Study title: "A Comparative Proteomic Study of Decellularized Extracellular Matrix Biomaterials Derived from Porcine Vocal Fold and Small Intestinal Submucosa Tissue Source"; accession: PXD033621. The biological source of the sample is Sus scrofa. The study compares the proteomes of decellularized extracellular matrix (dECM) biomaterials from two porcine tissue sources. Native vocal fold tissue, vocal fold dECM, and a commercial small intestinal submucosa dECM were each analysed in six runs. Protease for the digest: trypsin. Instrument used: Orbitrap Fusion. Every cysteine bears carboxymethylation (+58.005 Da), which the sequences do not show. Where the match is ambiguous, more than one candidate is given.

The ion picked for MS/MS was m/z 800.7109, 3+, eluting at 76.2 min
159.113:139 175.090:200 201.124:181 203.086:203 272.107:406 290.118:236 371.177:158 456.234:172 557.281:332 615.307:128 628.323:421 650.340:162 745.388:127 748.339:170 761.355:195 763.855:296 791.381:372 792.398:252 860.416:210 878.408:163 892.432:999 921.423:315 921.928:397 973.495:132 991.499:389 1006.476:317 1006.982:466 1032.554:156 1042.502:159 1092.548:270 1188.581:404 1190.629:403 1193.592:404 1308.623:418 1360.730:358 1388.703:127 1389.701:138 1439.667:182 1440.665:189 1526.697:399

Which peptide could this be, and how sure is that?
MASVGLSDISMDTTVTYATSHGR
Probability: 0.99

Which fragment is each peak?
a(2) (175.090), internal LS (201.124), b(2) (203.086), b(3)-18 (272.107), b(3) (290.118), b(4)-18 (371.177), y(4) (456.234), y(5) (557.281), y(6) (628.323), b(8) (761.355), y(14)(2+) (763.855), y(7) (791.381), y(8) (892.432), y(17)(2+) (921.423), y(17)(2+) iso1 (921.928), y(9)-18 (973.495), y(9) (991.499), y(19)(2+) (1006.476), y(19)(2+) iso1 (1006.982), y(10) (1092.548), y(11) (1193.592), y(12) (1308.623), y(13) (1439.667), y(13) iso1 (1440.665), y(14) (1526.697)